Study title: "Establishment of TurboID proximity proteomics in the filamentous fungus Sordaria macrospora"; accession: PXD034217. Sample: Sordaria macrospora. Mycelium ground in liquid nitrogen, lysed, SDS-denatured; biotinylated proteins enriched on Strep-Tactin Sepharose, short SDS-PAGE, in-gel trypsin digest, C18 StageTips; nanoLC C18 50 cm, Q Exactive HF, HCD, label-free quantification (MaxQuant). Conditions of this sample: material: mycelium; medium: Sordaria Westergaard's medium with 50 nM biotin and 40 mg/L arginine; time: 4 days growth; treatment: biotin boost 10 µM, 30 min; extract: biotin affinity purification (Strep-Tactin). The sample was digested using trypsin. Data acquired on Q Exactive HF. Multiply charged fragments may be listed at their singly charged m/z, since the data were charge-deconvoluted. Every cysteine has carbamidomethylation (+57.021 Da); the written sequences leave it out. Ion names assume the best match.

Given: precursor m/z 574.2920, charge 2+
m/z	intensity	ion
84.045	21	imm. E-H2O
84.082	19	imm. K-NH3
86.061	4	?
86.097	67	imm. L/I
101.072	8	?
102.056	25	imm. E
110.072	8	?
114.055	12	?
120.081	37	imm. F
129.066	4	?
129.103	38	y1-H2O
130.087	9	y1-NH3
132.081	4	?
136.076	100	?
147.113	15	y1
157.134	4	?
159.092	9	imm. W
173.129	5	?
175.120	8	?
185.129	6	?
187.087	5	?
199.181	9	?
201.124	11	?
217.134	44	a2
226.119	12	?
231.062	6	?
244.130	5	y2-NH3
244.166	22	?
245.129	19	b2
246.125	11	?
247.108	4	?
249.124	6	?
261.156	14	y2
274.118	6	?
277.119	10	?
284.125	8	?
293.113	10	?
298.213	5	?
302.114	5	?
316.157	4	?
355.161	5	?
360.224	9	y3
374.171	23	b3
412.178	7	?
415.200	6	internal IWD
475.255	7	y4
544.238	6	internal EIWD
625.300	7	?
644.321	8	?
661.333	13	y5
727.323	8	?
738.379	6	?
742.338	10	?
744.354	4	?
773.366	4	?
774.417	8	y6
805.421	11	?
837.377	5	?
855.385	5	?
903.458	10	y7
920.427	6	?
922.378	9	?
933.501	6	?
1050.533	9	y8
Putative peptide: PFEIWDVNK (0.99)
Chemical formula: C55H78N12O15 | Calculated monoisotopic mass: 1146.5710 Da | Backbone bonds with an ion: 8 of 8 | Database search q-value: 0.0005 | Source protein: Uncharacterized protein (SMACR_06411, A0A8S8ZEP7) | Organism: Sordaria macrospora | Termini: one end was not made by the enzyme